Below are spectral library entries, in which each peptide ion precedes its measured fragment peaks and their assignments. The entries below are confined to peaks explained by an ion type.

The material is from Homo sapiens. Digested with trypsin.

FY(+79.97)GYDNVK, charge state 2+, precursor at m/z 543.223
m=360.228 i=0.190 y3
m=391.101 i=0.366 b2
m=450.160 i=0.180 int GYDN
m=464.119 i=0.161 int Y(+79.97)GY
m=611.184 i=0.092 b4
m=695.335 i=0.805 y6
m=726.211 i=0.285 b5
m=840.256 i=0.094 b6
m=938.372 i=1.000 y7
Assignment confidence: 98%